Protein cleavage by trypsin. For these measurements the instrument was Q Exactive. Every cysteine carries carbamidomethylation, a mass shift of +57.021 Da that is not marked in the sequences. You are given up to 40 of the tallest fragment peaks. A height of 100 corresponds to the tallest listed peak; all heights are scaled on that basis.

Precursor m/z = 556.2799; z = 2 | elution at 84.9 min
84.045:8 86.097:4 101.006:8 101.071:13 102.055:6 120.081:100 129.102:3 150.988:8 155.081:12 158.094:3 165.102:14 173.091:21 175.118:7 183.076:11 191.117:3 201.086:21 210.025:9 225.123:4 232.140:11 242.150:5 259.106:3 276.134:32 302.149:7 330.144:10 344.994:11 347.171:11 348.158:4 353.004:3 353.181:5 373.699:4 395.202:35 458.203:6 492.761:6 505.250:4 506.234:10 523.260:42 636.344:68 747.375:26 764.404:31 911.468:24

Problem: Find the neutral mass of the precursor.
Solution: A neutral mass of 1110.545 Da follows from (m/z − 1.00728) × 2.

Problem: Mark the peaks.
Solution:
ion	m/z
imm. E-H2O	84.045
imm. L/I	86.097
imm. Q	101.071
a1	102.055
imm. F	120.081
y1-NH3	158.094
a2	173.091
y1	175.118
b2-H2O	183.076
b2	201.086
y2	232.140
internal QL	242.150
internal FQ	276.134
b3-H2O	330.144
internal AFQ	347.171
b3	348.158
y3	395.202
b4-H2O	458.203
y4-H2O	505.250
y4-NH3	506.234
y4	523.260
y5	636.344
y6-NH3	747.375
y6	764.404
y7	911.468

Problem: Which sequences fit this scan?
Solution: EAFQLQYGR [99%]

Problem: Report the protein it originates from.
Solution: Manganese/iron superoxide dismutase C-terminal domain-containing protein (ECC02_000050, A0A7J6YJ15, Trypanosoma cruzi), residues 229 to 237; the same sequence is also encoded elsewhere (other genes: 5).

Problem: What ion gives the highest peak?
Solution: Assignment for m/z 120.081: imm. F, i.e. the immonium ion of phenylalanine.

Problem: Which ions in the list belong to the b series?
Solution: b2 and b3.

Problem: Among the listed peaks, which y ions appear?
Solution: y1, y2, y3, y4, y5, y6 and y7.